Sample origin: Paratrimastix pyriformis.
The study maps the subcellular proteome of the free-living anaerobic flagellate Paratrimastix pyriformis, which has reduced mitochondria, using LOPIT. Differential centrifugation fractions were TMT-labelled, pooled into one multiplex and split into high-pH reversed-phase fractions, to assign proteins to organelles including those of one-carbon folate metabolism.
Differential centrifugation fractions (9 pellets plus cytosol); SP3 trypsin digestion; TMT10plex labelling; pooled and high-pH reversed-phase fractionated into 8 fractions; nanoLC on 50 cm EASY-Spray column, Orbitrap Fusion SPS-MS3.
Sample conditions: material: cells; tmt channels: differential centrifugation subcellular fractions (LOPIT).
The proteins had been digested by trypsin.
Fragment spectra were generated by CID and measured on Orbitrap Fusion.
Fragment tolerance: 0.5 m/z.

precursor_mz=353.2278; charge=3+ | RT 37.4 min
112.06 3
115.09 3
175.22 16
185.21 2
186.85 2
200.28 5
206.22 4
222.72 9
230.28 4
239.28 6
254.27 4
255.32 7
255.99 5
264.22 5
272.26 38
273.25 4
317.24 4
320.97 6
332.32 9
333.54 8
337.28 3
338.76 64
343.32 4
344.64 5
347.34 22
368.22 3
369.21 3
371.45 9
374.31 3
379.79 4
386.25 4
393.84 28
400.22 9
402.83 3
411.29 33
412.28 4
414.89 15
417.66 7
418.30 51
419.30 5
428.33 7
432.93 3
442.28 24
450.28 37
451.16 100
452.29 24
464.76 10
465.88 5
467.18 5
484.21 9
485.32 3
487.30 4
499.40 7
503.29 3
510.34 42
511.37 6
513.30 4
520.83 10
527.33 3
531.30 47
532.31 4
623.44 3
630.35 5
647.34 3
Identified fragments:
b_2 418.30
b_3 531.30
y_2 272.26
b_5^2 393.84
b_6^2 442.28
precursor-H2O^3 347.34
y_1 175.22
y_6^2 371.45
b_2-H2O 400.22
y_3 428.33
b_4 630.35
b_2 M+1 419.30
b_3 M+1 532.31
b_1 317.24
y_4 527.33
Peptide call: (+229.16)-STLVRPR, probability 99%
Modifications: a TMT 6/10/11-plex tag on the N-terminus | Formula: C43[13C]4H85N14[15N]O12 | Intensity explained: 34% | Bonds covered: 6 of 6 | Protein: ALG3 protein (PAPYR_10632, A0ABQ8U8D8) | Protein positions: 185-191 | Protein's organism: Paratrimastix pyriformis